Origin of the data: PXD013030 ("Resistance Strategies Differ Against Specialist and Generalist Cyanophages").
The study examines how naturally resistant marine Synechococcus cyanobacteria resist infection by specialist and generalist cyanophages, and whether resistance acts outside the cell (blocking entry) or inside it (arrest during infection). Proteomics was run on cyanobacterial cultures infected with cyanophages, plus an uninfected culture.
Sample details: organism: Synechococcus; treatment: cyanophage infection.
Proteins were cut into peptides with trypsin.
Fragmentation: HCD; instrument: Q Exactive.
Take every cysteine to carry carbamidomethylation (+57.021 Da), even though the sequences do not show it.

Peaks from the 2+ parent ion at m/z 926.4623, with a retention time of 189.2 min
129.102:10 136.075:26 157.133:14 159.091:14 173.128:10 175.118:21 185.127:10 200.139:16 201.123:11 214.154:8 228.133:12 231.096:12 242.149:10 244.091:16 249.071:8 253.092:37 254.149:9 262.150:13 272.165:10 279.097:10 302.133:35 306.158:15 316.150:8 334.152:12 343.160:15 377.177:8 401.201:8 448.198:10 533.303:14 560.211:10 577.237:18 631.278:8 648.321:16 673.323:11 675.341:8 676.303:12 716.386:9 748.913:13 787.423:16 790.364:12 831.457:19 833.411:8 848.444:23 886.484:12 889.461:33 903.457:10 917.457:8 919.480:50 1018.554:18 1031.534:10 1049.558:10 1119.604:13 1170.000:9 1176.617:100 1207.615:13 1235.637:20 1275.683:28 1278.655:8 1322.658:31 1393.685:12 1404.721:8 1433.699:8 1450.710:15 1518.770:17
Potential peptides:
1) WFNEVGTVASIDTSGIR (prob. 99%)
Modified residues: none
Calculated mass: 1850.9163 Da
Intensity explained: 47%
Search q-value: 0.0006
Specificity: one end was not made by the enzyme
Residues the ladder does not order: S10-I11, T13-I16
Annotated peaks: 159.091: immonium W; 173.128: internal TV-CO; 175.118: y1; 201.123: internal TV; 244.091: internal NE; 306.158: a2; 316.150: internal SID; 334.152: b2; 343.160: internal NEV; 448.198: b3; 533.303: y5; 560.211: b4-NH3; 577.237: b4; 648.321: y6; 676.303: b5; 833.411: y16++; 848.444: y8; 917.457: parent-H2O++; 919.480: y9; 1018.554: y10; 1119.604: y11; 1176.617: y12; 1275.683: y13; 1404.721: y14; 1518.770: y15